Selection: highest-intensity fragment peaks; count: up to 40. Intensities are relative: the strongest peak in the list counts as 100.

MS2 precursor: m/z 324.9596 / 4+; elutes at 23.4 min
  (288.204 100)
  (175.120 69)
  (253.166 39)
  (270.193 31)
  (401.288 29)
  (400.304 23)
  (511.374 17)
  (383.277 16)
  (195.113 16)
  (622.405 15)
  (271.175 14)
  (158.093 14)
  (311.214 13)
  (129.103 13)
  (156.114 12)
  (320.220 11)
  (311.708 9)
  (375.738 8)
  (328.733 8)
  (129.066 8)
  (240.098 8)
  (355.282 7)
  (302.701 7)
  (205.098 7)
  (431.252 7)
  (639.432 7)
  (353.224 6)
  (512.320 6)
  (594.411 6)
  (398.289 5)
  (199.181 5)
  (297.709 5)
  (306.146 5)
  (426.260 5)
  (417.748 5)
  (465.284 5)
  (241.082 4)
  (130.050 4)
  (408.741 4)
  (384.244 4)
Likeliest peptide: LRLKQQELLR
Reliability: near certain, 99%
Modifications: none | Mass error: +4.3 ppm | Intensity explained: 71% | Bond coverage: 7 of 9 | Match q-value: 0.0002 | Protein match: Transcriptional coactivator YAP1 (YAP1, P46937) | Residues: 318-327 | Species: Homo sapiens | Precursor neutral mass: 1295.809 Da | Residues the ladder does not order: L1-R2, Q6-E7
Explained peaks: 158.093: y_1-NH3, 175.120: y_1, 253.166: b_2-NH3, 270.193: b_2, 271.175: y_2-NH3, 288.204: y_2, 311.214: b_5-H2O++, 311.708: b_5-NH3++, 320.220: b_5++, 355.282: a_3, 375.738: b_6-NH3++, 383.277: b_3, 398.289: RLK internal, 401.288: y_3, 511.374: b_4, 512.320: y_4-H2O, 622.405: b_5-NH3, 639.432: b_5

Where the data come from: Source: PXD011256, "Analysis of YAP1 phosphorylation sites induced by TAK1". This one is from Homo sapiens. Conditions of this sample: strain: HEK293T; material: cells; genotype: Flag-YAP with HA-TAK1 overexpression; extract: anti-Flag immunoprecipitate (YAP). The peptides result from digestion with trypsin. The instrument in this experiment was LTQ Orbitrap Elite; ions were fragmented by HCD.